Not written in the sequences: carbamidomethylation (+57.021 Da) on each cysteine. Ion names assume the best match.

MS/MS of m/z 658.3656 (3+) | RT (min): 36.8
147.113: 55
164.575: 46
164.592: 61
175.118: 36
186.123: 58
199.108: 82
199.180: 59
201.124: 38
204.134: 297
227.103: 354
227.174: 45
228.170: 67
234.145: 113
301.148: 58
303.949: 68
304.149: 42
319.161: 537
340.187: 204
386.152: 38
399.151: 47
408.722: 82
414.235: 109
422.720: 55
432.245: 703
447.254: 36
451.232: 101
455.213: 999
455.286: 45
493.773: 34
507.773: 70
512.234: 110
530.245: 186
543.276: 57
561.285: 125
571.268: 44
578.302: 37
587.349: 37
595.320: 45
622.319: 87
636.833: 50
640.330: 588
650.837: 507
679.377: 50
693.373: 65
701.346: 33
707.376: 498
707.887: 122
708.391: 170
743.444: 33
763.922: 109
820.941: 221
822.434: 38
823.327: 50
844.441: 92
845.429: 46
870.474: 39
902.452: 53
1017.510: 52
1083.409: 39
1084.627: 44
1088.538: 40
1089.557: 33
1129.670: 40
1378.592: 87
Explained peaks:
ion	m/z
y2	234.145
b6++	422.720
y4	447.254
b7++	451.232
b8++	507.773
b10-NH3++	578.302
b11++	650.837
a5	679.377
b5	707.376
b13++	763.922
b14++	820.941
b6	844.441
b15++	870.474
y11	1129.670
Suggested sequence: LRNWHHGLSAQILNVKS
Match confidence: firm
Not ruled out: none found
Mods: none
Calculated monoisotopic mass: 1972.0755 Da
Error: -0.3 ppm
Cleavages seen: 8 of 16
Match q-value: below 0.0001
Source protein: Isoform 5 of LIM domain-binding protein 3 (Ldb3, Q9JKS4-5)
Protein positions: 311-327
Taxon: Mus musculus
Precursor neutral mass: 1972.075 Da
Stretches of unproven order: L1-H5, S9-Q11, K16-S17

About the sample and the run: Origin (species): Mus musculus. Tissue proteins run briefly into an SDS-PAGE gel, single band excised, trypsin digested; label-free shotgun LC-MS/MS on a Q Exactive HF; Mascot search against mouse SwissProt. Digestion was done with trypsin. Measured on Q Exactive HF (HCD).